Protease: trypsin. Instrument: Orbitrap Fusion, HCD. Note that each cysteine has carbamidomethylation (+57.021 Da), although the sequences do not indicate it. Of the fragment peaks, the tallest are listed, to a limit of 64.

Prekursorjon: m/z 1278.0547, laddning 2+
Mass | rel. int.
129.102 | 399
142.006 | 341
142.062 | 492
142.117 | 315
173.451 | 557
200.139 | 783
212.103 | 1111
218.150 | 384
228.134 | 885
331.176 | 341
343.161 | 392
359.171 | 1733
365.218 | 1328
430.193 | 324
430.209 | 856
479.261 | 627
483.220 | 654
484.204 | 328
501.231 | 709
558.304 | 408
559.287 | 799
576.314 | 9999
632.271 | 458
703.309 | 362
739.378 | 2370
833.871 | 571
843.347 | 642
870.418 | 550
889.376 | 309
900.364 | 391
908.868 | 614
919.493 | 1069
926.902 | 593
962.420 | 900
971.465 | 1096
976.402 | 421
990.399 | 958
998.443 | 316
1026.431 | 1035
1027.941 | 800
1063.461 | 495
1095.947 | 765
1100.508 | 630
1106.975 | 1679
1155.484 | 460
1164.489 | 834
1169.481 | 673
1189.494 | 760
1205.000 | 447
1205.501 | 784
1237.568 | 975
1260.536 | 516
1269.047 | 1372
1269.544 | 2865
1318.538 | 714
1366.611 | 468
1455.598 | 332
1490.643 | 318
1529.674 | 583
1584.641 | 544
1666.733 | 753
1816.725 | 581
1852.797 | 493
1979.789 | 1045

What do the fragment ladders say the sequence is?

The precursor m/z of 1278.0547 at charge 2+ translates to a neutral mass of 2554.095 Da.

The y-ion series, read from the C-terminus, with a start of 19.018 (water plus a proton):
y2 218.150: +199.132 = a gap that may be A + K (this step gives no order)
y3 365.218: +147.068 = F
y4 479.261: +114.043 = N
y5 576.314: +97.053 = P
y6 739.378: +163.064 = Y
y7 870.418: +131.040 = M
y8 971.465: +101.047 = T
y9 1100.508: +129.043 = E
y10 1237.568: +137.060 = H
y11 1366.611: +129.043 = E
y12 1529.674: +163.063 = Y
y13 1666.733: +137.059 = H
y ion 1852.797: +186.064 = a gap that may be W, or A + D, or E + G (this step gives no order)
Gap from the last y ion to MH+: 702.31 = a gap (residues unknown)

b series (read from the N-terminus; start 1.007, a proton):
b2 228.134: +227.127 = a gap that may be A + R, or L/I + N, or Q + V (this step gives no order)
b3 343.161: +115.027 = D
b4 430.193: +87.032 = S
b5 501.231: +71.038 = A
b6 632.271: +131.040 = M
b7 703.309: +71.038 = A
b ion 889.376: +186.067 = a gap that may be W, or A + D, or E + G (this step gives no order)
b ion 1026.431: +137.055 = H
b ion 1189.494: +163.063 = Y
b ion 1318.538: +129.044 = E
b ion 1455.598: +137.060 = H
b ion 1584.641: +129.043 = E
b ion 1816.725: +232.084 = a gap that may be M + T (this step gives no order)
b ion 1979.789: +163.064 = Y

The steps fix <227.127>DSAMA<186.067>HYEHETMYPNF<199.132>, where a mass stands for residues that they leave open.

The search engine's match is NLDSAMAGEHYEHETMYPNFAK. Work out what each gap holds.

The gap of 227.127 is NL, calculated 227.127.
The gap of 186.067 is GE, calculated 186.064.
The gap of 199.132 is AK, calculated 199.132.
Peptide mass: 2554.089 Da (calculated).

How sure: 0.99
Annotated peaks: 218.15 is y2, 365.22 is y3, 479.26 is y4, 576.31 is y5, 739.38 is y6, 870.42 is y7, 971.47 is y8, 1100.51 is y9, 1237.57 is y10, 1366.61 is y11, 1529.67 is y12, 1666.73 is y13, 833.87 is y13 2+, 1852.80 is y15, 926.90 is y15 2+, 962.42 is y16 2+, 1027.94 is y17 2+, 1063.46 is y18 2+, 1106.98 is y19 2+, 1164.49 is y20 2+, 228.13 is b2, 343.16 is b3, 430.19 is b4, 501.23 is b5, 632.27 is b6, 703.31 is b7, 889.38 is b9, 1026.43 is b10, 1189.49 is b11, 1318.54 is b12, 1455.60 is b13, 1584.64 is b14, 843.35 is b15 2+, 1816.73 is b16, 908.87 is b16 2+, 1979.79 is b17, 990.40 is b17 2+, 1095.95 is b19 2+, 1169.48 is b20 2+, 1205.00 is b21 2+, 129.10 is y1-H2O, 559.29 is y5-NH3, 1155.48 is y20-H2O 2+, 483.22 is b5-H2O, 484.20 is b5-NH3, 200.14 is a2, 998.44 is a10, 1269.05 is p-H2O 2+, 1269.54 is p-NH3 2+, 212.10 is PN internal, 359.17 is PNF internal, 430.21 is PNFA internal, 1205.50 is b21 2+ M+1